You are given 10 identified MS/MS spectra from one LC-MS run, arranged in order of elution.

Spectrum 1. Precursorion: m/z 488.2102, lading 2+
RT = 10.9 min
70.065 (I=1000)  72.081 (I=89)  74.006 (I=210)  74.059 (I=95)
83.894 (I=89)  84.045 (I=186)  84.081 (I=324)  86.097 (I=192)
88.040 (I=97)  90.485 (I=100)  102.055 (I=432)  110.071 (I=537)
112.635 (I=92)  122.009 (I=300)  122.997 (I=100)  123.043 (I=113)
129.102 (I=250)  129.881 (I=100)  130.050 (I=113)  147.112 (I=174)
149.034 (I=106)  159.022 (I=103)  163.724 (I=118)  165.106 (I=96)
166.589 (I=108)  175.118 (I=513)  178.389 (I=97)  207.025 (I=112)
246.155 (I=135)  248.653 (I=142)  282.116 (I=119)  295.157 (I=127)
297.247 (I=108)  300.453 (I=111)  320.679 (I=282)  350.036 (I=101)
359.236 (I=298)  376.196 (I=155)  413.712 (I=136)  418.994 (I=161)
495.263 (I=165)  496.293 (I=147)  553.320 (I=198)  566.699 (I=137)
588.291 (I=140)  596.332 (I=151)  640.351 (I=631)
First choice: C[+45.9877]GESGHLAR (probable, 90%)
Precursor neutral mass: 974.406 Da
Interpreted peaks: 640.35 is y6; 110.07 is H immonium; 175.12 is y1; 102.06 is E immonium; 122.01 is a1; 359.24 is y3; 320.68 is y6²⁺; 553.32 is y5; 86.10 is L/I immonium; 84.05 is E-H2O immonium; 376.20 is y7-H2O²⁺; 496.29 is y4; 248.65 is y4²⁺; 413.71 is y8²⁺; 246.16 is y2; 282.12 is internal-SGH; 207.03 is b2

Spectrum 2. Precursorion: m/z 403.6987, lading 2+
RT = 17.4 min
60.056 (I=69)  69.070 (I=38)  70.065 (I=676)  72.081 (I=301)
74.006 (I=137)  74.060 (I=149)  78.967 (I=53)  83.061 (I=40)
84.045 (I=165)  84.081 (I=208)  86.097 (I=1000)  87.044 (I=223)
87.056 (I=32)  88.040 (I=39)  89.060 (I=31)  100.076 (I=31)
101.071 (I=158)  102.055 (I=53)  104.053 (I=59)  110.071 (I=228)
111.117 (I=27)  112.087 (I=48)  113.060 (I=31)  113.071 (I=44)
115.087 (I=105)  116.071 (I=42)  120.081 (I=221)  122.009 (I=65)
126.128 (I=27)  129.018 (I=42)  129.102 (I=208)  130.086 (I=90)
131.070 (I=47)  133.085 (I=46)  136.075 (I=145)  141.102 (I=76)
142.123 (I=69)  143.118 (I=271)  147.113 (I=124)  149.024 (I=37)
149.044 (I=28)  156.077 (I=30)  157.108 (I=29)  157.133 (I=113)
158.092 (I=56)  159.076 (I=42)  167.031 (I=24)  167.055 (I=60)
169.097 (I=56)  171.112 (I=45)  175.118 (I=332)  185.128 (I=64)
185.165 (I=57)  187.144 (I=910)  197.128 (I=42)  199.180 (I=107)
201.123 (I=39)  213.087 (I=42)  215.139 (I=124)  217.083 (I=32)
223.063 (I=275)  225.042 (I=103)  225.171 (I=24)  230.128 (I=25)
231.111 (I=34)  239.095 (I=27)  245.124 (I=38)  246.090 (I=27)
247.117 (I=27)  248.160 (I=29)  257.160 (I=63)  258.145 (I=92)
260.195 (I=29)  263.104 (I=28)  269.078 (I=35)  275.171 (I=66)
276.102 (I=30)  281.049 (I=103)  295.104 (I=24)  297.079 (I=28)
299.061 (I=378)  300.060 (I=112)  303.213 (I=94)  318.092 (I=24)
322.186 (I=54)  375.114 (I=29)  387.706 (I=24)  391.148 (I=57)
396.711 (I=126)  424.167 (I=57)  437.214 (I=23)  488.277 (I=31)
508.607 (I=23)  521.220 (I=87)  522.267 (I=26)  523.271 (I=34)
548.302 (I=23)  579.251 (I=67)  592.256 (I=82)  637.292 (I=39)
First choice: TIAPC[+45.9877]QK (probable, 90%)
Precursor neutral mass: 805.383 Da
Interpreted peaks: 86.10 is L/I immonium; 187.14 is a2; 70.07 is P immonium; 84.08 is K-NH3 immonium; 129.10 is y1-H2O; 84.05 is Q-NH3 immonium; 101.07 is Q immonium; 74.06 is a1; 215.14 is b2; 147.11 is y1; 258.15 is y2-NH3; 130.09 is y1-NH3; 521.22 is y4; 592.26 is y5; 275.17 is y2; 257.16 is y2-H2O; 424.17 is y3; 197.13 is b2-H2O; 375.11 is internal-PC[+45.9877]Q; 318.09 is internal-APC[+45.9877]

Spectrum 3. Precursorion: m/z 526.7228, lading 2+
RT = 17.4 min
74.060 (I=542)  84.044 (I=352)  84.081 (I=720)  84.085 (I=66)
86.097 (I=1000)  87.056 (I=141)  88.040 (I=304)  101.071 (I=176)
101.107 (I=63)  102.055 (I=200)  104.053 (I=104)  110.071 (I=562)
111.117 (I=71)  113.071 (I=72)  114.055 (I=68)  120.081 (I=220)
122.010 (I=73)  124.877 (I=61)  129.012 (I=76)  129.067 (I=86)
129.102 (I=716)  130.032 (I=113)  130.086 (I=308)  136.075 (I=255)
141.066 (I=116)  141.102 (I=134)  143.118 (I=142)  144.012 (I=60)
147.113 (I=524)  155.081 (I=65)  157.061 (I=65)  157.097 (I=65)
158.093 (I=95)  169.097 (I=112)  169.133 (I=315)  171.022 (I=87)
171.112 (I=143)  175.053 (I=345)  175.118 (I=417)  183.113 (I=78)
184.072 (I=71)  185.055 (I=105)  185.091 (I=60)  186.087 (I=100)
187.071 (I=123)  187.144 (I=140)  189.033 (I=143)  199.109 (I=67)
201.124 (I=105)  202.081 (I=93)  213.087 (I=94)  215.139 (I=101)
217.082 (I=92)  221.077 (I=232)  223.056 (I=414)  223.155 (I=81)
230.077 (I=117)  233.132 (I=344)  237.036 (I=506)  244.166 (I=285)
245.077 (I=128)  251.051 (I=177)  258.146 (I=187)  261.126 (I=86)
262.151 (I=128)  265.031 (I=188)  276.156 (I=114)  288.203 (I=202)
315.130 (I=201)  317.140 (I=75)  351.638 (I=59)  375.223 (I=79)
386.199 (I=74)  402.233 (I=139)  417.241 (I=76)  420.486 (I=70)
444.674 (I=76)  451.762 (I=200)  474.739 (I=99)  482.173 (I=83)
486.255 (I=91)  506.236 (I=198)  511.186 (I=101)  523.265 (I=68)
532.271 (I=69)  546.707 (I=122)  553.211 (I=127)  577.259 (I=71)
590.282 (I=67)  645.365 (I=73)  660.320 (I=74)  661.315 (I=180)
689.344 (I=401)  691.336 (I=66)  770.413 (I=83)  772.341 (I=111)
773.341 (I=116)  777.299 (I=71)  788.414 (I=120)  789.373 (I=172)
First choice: DC[+45.9877]VGQEVEK (probable, 90%)
Precursor neutral mass: 1051.431 Da
Interpreted peaks: 84.08 is K-NH3 immonium; 129.10 is y1-H2O; 147.11 is y1; 237.04 is a2; 689.34 is y6; 84.04 is E-H2O immonium; 130.09 is y1-NH3; 88.04 is a1; 102.06 is E immonium; 265.03 is b2; 258.15 is y2-H2O; 101.07 is Q immonium; 788.41 is y7; 276.16 is y2; 486.26 is y4-H2O; 375.22 is y3; 386.20 is y7-NH3²⁺; 101.11 is K immonium

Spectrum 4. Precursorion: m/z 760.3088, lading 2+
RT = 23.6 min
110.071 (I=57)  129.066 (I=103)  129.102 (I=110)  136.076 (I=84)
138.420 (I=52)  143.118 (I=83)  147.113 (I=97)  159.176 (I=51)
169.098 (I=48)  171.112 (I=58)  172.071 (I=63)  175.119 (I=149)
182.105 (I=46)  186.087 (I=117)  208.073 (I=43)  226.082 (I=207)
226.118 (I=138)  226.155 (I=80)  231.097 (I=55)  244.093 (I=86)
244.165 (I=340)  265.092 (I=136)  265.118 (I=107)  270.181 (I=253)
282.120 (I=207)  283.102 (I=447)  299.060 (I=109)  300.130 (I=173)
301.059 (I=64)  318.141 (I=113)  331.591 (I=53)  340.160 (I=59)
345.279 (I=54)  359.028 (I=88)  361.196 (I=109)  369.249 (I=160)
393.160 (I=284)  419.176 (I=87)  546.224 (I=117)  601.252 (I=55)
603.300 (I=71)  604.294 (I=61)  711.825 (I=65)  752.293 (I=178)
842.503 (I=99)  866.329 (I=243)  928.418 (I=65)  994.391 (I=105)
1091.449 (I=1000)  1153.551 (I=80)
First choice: ENGQPQNC[+45.9877]GGQWR (probable, 90%)
Precursor neutral mass: 1518.603 Da
Interpreted peaks: 1091.45 is y9; 283.10 is b3-H2O; 866.33 is y7; 226.08 is b2-H2O; 752.29 is y6; 300.13 is internal-NGQ; 175.12 is y1; 226.12 is internal-QP; 186.09 is internal-GQ; 546.22 is y9²⁺; 361.20 is y2; 994.39 is y8; 244.09 is b2; 603.30 is y5; 172.07 is internal-NG; 340.16 is internal-PQN

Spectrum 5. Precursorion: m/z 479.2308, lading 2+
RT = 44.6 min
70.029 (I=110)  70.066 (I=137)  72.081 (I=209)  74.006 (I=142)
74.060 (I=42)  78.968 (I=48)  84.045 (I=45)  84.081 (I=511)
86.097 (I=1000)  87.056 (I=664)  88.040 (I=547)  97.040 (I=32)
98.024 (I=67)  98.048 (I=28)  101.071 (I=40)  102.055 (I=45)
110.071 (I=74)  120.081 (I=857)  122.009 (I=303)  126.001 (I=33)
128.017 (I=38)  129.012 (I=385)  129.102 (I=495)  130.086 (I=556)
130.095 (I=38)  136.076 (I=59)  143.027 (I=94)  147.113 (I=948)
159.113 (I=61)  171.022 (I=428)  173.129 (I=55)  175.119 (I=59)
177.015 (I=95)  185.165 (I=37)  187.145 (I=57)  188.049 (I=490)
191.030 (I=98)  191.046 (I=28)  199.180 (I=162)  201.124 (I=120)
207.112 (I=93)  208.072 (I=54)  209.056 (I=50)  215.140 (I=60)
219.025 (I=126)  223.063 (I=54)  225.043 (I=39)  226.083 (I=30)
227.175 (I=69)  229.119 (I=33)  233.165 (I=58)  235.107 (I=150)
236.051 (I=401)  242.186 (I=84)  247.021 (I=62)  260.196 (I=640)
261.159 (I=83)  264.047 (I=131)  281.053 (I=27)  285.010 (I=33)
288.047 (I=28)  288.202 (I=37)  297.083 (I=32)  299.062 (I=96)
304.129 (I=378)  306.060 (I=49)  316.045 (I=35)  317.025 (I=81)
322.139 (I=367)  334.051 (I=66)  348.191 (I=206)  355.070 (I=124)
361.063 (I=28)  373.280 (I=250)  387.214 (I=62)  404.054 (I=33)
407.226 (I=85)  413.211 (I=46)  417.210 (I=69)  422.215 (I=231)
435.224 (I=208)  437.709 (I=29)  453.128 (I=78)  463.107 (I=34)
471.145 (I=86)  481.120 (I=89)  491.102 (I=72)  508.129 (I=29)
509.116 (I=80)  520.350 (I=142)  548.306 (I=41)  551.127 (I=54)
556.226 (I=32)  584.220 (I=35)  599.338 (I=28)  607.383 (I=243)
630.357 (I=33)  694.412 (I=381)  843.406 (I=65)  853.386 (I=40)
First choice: NC[+45.9877]SSFLIK (probable, 90%)
Precursor neutral mass: 956.447 Da
Interpreted peaks: 86.10 is L/I immonium; 147.11 is y1; 120.08 is F immonium; 87.06 is a1; 260.20 is y2; 130.09 is y1-NH3; 84.08 is K-NH3 immonium; 129.10 is y1-H2O; 236.05 is a2; 694.41 is y6; 304.13 is internal-SSF-H2O; 322.14 is internal-SSF; 373.28 is y3; 607.38 is y5; 422.22 is y7²⁺; 435.22 is internal-SSFL; 348.19 is internal-SFL; 199.18 is internal-LI-CO; 235.11 is internal-SF; 520.35 is y4; 264.05 is b2; 207.11 is internal-SF-CO; 242.19 is y2-H2O; 261.16 is internal-FL; 227.18 is internal-LI; 334.05 is b3-NH3; 843.41 is y7; 247.02 is b2-NH3; 233.17 is internal-FL-CO

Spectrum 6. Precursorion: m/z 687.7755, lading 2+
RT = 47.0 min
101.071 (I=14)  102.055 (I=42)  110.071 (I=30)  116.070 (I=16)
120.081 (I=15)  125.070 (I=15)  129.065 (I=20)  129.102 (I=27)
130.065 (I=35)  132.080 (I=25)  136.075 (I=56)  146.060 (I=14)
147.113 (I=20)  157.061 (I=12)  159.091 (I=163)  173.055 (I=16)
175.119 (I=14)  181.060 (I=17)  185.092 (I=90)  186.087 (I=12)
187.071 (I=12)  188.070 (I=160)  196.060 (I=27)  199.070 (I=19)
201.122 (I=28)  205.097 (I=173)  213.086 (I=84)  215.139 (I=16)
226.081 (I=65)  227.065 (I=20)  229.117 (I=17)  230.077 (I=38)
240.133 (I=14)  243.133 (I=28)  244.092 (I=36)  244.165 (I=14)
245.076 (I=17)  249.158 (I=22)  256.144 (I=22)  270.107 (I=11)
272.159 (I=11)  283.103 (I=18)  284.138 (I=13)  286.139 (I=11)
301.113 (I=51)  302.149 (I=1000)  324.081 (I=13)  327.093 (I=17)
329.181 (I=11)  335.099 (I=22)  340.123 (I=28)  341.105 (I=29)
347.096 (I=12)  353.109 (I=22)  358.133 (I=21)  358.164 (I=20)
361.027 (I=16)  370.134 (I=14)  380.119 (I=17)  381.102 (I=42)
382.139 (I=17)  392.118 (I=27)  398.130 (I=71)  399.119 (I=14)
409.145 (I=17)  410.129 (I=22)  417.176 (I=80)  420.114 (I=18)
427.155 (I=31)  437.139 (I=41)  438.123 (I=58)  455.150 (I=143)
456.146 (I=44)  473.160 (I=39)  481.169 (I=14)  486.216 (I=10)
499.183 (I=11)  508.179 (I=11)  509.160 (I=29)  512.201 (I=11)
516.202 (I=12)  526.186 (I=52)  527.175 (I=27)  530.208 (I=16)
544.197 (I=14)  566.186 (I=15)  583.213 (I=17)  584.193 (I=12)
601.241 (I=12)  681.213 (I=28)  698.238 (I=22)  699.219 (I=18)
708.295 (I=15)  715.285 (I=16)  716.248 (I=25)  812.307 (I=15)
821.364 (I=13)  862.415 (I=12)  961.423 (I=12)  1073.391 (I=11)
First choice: ENDGGAGDLEDPW (secure, 98%)
Chemical formula: C57H79N15O25
Theoretical neutral mass: 1373.5372 Da
Precursor neutral mass: 1373.536 Da
Interpreted peaks: 302.15 is y2; 205.10 is y1; 159.09 is W immonium; 455.15 is b5-H2O; 185.09 is internal-DP-CO; 213.09 is internal-DP; 417.18 is y3; 398.13 is b4-H2O; 226.08 is b2-H2O; 526.19 is b6-H2O; 301.11 is internal-DGGA; 102.06 is a1; 473.16 is b5; 230.08 is internal-ND; 244.09 is b2; 341.11 is b3-H2O; 243.13 is internal-LE; 201.12 is internal-DL-CO; 527.18 is b6-NH3; 716.25 is b8; 698.24 is b8-H2O; 129.07 is internal-GA; 227.07 is b2-NH3; 699.22 is b8-NH3; 245.08 is internal-ED; 583.21 is b7-H2O; 229.12 is internal-DL; 215.14 is internal-LE-CO; 173.06 is internal-DG; 812.31 is b9-NH3; 101.07 is internal-GA-CO; 544.20 is b6; 284.14 is y2-H2O; 584.19 is b7-NH3; 186.09 is internal-GGA; 516.20 is a6; 1073.39 is b11; 286.14 is internal-GDL

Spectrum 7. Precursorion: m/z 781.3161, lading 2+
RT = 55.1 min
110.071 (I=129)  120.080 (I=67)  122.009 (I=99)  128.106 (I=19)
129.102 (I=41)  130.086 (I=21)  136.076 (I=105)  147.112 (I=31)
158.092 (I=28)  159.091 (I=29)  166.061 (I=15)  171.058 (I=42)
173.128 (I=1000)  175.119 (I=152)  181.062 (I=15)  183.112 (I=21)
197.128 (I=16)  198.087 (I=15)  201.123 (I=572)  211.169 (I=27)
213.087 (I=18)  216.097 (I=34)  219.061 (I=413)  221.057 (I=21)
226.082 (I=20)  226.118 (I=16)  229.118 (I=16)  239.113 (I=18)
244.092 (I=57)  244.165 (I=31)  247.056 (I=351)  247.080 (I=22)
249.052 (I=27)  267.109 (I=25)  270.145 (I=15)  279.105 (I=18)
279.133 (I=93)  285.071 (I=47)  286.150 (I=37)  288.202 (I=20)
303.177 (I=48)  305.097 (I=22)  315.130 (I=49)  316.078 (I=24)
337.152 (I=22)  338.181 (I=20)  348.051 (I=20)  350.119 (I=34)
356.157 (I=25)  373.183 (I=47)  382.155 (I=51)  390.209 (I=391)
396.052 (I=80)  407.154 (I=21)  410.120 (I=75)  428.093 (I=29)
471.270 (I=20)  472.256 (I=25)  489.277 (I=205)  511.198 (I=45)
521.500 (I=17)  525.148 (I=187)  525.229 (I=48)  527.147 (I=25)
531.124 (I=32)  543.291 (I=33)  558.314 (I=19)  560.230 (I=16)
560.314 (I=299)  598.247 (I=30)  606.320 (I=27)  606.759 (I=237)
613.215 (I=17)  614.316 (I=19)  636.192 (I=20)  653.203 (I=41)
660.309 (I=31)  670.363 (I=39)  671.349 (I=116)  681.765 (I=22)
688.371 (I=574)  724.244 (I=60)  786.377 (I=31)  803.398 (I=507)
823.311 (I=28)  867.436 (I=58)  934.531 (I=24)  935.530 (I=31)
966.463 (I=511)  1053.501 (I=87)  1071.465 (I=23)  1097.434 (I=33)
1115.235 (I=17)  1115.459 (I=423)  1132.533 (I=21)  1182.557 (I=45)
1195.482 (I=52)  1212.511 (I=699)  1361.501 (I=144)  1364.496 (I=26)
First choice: SLC[+45.9877]PC[+45.9877]YDQAVSQR (probable, 90%)
Precursor neutral mass: 1560.618 Da
Interpreted peaks: 173.13 is a2; 1212.51 is y10; 688.37 is y6; 201.12 is b2; 966.46 is y8; 803.40 is y7; 1115.46 is y9; 219.06 is internal-C[+45.9877]P-CO; 390.21 is y3; 247.06 is internal-C[+45.9877]P; 560.31 is y5; 606.76 is y10²⁺; 489.28 is y4; 525.15 is internal-PC[+45.9877]YD; 175.12 is y1; 1361.50 is y11; 671.35 is y6-NH3; 136.08 is Y immonium; 396.05 is internal-C[+45.9877]PC[+45.9877]; 410.12 is internal-PC[+45.9877]Y; 724.24 is internal-PC[+45.9877]YDQA; 244.09 is internal-DQ; 1195.48 is y10-NH3; 315.13 is internal-DQA; 303.18 is y2; 373.18 is y3-NH3; 653.20 is internal-PC[+45.9877]YDQ; 670.36 is y6-H2O; 286.15 is y2-NH3; 350.12 is b3; 216.10 is internal-SQ; 543.29 is y5-NH3; 786.38 is y7-NH3; 598.25 is y10-NH3²⁺; 428.09 is internal-C[+45.9877]YD; 158.09 is y1-NH3; 407.15 is internal-YDQ; 183.11 is b2-H2O; 471.27 is y4-H2O; 198.09 is internal-SQ-H2O

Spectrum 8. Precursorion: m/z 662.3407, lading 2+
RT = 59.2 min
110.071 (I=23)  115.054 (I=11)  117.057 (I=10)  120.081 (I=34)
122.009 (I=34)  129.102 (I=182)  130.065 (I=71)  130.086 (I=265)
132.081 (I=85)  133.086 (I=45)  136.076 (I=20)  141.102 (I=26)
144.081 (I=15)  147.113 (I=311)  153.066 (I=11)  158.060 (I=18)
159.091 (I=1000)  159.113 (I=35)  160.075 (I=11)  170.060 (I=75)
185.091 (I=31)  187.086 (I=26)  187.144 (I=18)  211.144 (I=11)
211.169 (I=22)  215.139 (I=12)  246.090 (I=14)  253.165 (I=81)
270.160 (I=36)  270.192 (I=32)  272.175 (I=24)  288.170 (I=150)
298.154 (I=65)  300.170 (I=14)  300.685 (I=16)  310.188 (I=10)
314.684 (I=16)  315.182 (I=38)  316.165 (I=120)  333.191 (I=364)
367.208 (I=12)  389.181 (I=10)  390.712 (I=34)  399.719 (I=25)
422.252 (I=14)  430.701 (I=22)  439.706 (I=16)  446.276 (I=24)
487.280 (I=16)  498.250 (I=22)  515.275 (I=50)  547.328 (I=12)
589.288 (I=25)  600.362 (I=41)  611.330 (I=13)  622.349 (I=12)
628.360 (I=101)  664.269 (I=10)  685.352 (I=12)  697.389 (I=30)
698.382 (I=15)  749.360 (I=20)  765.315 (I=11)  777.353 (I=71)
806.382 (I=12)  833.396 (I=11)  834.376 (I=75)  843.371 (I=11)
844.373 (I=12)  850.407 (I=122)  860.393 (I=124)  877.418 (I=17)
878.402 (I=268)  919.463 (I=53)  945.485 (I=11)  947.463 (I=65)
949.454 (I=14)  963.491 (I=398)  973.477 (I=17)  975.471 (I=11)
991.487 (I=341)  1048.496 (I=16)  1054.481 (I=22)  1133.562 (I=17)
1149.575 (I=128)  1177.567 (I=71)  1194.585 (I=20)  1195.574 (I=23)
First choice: LRGGMLC[+45.9877]TLWK (probable, 90%)
Precursor neutral mass: 1322.667 Da
Interpreted peaks: 159.09 is W immonium; 963.49 is a9; 333.19 is y2; 991.49 is b9; 147.11 is y1; 878.40 is b8; 130.09 is y1-NH3; 129.10 is y1-H2O; 1149.58 is a10; 860.39 is b8-H2O; 850.41 is a8; 316.17 is y2-NH3; 628.36 is b6; 253.17 is b2-NH3; 777.35 is b7; 1177.57 is b10; 515.28 is b5; 600.36 is a6; 315.18 is y2-H2O; 270.19 is b2; 589.29 is b10²⁺; 272.18 is internal-LW-CO; 446.28 is y3; 430.70 is b8-H2O²⁺; 498.25 is b5-NH3; 1054.48 is y9; 749.36 is a7; 187.14 is internal-TL-CO; 973.48 is b9-H2O; 439.71 is b8²⁺; 487.28 is a5; 314.68 is b6²⁺; 246.09 is internal-GGM; 300.17 is internal-LW; 611.33 is b6-NH3; 215.14 is internal-TL; 547.33 is y4; 367.21 is b4-NH3; 389.18 is b7²⁺; 310.19 is b3-NH3

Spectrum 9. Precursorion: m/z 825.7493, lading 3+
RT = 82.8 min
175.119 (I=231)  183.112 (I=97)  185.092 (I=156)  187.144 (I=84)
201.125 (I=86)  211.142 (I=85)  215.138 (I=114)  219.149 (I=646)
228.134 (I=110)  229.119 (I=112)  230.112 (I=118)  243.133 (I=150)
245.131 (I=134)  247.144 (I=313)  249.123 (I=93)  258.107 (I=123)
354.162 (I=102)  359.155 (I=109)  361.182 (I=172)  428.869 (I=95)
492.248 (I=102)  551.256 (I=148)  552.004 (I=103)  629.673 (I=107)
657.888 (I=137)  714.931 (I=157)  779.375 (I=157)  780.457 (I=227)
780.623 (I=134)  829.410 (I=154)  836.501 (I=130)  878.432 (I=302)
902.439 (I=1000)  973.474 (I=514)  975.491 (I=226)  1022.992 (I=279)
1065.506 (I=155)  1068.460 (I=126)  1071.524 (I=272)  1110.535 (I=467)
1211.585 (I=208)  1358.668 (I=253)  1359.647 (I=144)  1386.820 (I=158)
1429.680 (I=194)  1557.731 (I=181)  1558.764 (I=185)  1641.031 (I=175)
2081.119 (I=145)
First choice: VFTTQELVQAFTHAPAMLEADR (probable, 90%)
Chemical formula: C110H171N29O34S
Theoretical neutral mass: 2474.2264 Da
Precursor neutral mass: 2474.226 Da
Interpreted peaks: 902.44 is y8; 219.15 is a2; 973.47 is y9; 1110.54 is y10; 247.14 is b2; 175.12 is y1; 1211.59 is y11; 1429.68 is y13; 1557.73 is y14; 361.18 is y3; 779.38 is y14²⁺; 243.13 is internal-EL; 245.13 is internal-ML; 258.11 is internal-QE; 230.11 is internal-TQ; 215.14 is internal-EL-CO; 228.13 is internal-VQ; 359.16 is internal-TQE; 249.12 is internal-FT

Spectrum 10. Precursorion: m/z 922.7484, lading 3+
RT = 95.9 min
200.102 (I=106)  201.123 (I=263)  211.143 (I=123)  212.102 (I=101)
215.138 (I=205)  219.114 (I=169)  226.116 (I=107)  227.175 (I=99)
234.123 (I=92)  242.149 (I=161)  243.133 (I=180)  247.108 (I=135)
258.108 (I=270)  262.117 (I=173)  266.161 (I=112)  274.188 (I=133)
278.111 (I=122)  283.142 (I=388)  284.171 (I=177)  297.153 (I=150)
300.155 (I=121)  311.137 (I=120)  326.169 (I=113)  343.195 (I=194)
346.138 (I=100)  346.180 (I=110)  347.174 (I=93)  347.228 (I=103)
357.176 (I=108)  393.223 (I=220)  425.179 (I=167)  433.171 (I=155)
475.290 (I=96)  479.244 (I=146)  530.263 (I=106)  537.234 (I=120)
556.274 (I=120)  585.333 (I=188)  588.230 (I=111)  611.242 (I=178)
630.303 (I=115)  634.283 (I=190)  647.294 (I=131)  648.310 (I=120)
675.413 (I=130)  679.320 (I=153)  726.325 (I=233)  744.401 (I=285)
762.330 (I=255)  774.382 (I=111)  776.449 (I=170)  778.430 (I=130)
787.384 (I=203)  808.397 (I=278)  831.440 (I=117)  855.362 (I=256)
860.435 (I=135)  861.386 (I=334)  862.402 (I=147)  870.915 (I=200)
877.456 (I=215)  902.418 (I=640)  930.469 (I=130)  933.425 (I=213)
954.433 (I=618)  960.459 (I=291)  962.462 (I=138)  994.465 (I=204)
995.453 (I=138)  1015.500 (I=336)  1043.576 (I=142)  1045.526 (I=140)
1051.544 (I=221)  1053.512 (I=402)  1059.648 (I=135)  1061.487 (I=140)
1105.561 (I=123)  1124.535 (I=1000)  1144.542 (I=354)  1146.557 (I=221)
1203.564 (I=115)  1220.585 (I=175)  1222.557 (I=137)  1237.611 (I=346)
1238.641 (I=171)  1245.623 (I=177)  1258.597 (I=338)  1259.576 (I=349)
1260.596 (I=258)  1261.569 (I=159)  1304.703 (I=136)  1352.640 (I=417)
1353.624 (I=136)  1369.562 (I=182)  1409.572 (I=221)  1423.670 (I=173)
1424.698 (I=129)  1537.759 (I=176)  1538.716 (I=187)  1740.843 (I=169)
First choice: SRLEVSDDLENVC[+45.9877]NWVVDTC[+45.9877]LHK (probable, 90%)
Precursor neutral mass: 2765.223 Da
Interpreted peaks: 902.42 is b8; 1144.54 is b10; 1258.60 is b11; 1015.50 is b9; 861.39 is y7; 960.46 is y8; 1260.60 is y10; 762.33 is y6; 1409.57 is y11; 1146.56 is y9; 994.47 is b17-NH3²⁺; 787.38 is b7; 585.33 is b5; 284.17 is y2; 679.32 is b12²⁺; 647.29 is y5; 266.16 is y2-H2O; 357.18 is internal-LEN

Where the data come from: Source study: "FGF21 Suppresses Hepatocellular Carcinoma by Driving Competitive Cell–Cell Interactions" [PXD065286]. Sample species: Canis lupus familiaris. Sample conditions: strain: MDCK; material: cells; genotype: FLAG-tagged ASK1 stable expression with tetracycline-inducible Scrib shRNA; extract: biotin switch, anti-FLAG immunoprecipitation of ASK1, trypsin digest. Cleaved with trypsin. The instrument used was Q Exactive.